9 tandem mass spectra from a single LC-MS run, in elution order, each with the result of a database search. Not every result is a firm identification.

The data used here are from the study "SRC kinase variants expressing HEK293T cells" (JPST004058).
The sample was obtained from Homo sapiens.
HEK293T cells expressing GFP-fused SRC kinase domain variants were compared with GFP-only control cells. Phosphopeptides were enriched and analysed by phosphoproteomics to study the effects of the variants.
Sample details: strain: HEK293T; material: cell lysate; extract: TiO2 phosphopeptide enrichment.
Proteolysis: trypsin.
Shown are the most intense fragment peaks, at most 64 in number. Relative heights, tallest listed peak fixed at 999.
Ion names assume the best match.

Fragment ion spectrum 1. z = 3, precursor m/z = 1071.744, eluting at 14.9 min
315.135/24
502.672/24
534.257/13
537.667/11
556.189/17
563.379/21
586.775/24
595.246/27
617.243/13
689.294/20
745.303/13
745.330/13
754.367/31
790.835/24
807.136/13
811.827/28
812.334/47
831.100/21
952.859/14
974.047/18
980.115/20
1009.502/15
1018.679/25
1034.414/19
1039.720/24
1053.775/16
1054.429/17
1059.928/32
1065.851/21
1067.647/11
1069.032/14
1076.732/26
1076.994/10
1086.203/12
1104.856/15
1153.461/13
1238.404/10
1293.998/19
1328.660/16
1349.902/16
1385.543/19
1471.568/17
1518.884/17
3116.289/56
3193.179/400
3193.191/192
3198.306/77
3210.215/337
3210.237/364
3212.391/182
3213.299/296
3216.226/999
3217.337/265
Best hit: no confident match
Precursor neutral mass: 3212.210 Da

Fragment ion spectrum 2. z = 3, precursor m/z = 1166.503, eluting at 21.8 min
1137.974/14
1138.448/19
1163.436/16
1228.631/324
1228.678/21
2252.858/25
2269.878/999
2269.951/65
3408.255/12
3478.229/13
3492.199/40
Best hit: unknown
Precursor neutral mass: 3496.487 Da

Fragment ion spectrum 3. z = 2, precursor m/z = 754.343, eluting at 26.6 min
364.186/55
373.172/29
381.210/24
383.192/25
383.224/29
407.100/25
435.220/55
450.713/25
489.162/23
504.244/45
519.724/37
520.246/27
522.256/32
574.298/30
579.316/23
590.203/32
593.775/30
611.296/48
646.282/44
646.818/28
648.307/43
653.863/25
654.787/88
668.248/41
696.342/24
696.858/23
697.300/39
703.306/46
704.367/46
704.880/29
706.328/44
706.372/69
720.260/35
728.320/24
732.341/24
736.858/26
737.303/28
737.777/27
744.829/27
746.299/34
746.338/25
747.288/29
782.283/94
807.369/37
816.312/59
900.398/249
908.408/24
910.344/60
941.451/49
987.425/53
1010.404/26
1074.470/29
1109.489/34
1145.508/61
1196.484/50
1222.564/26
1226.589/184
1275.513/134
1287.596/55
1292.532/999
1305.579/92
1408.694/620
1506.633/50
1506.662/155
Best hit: not identified
Precursor neutral mass: 1506.671 Da

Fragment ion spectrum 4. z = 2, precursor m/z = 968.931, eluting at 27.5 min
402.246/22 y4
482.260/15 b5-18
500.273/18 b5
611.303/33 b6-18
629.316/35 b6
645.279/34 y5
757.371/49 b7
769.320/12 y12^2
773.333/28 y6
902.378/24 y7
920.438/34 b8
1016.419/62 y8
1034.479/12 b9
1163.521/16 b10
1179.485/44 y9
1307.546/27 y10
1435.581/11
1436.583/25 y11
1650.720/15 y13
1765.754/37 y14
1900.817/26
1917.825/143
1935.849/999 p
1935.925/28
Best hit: VADLTEQYNEQY[Phospho]GAVR isolated at M+1 [highly likely, 90%]
Modifications: phosphorylation on Y12
Chemical formula: C80H123N22O32P
Precursor neutral mass: 1935.847 Da (M+1 peak)

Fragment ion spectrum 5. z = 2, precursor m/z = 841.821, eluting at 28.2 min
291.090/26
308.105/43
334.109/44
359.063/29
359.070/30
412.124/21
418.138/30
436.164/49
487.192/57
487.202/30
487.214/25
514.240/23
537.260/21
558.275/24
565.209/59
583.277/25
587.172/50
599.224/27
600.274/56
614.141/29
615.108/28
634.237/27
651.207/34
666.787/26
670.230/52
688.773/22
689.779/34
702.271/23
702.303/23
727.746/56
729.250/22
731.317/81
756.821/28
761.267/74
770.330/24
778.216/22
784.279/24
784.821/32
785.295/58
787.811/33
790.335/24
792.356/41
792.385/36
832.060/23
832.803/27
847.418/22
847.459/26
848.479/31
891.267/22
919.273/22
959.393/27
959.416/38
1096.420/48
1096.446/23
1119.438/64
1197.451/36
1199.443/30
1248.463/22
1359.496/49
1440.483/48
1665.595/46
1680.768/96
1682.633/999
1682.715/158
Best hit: unknown
Precursor neutral mass: 1681.627 Da

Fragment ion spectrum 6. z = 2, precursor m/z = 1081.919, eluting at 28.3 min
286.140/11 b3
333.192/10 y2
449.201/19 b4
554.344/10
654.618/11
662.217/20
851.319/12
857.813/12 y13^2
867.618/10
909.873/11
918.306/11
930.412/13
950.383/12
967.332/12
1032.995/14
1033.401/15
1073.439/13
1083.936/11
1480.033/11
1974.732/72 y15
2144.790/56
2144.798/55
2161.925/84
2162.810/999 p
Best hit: STPYSAY[Phospho]DPETY[Phospho]TGHWK [about even, 50%]; else STPYSAY[Phospho]DPETYT[Phospho]GHWK [less likely, 10%]; else STPYSAY[Phospho]DPET[Phospho]YTGHWK [less likely, 10%]; else STPYS[Phospho]AY[Phospho]DPETYTGHWK [less likely, 5%]
The doubt is over which residue is modified.
Precursor neutral mass: 2161.823 Da

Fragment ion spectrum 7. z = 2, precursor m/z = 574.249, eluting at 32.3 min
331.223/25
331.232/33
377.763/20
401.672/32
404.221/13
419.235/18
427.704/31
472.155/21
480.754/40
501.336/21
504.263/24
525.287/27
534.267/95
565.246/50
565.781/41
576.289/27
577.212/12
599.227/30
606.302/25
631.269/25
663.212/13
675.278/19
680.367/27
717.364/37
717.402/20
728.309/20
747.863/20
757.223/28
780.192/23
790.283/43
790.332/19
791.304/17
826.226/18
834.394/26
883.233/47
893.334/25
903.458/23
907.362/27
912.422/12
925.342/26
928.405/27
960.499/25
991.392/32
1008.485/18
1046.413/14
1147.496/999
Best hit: none found
Precursor neutral mass: 1146.483 Da

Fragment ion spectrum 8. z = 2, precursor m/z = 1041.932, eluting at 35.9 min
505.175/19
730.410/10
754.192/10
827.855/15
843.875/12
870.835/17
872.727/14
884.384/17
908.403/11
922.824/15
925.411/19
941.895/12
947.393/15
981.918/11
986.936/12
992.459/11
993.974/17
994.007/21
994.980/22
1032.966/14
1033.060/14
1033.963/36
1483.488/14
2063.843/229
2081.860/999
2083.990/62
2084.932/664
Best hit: none found
Precursor neutral mass: 2081.849 Da

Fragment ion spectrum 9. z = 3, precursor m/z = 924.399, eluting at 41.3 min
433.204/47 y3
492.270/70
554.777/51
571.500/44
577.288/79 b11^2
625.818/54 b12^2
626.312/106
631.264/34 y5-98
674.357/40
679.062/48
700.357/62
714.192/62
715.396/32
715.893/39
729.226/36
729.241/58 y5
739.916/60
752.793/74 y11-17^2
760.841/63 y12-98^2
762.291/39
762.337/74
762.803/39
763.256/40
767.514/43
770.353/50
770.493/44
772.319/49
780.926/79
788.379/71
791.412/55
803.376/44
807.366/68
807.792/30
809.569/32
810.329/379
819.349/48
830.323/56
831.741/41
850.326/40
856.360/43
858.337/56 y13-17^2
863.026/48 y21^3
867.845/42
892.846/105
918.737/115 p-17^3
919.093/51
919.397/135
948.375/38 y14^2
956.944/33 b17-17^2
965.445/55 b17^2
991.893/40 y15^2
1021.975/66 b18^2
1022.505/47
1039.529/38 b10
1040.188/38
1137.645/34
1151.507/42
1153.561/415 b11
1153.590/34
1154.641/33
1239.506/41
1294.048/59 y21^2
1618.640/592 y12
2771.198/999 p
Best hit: LALPGHAESYNPPPEY[Phospho]LLS[Phospho]EEER [highly likely, 90%]
Modifications: phosphorylation on Y16 and phosphorylation on S19
Chemical formula: C117H177N29O45P2
Protein: Ribosome biogenesis protein BOP1 (BOP1, Q14137)
Organism: Homo sapiens
Precursor neutral mass: 2770.175 Da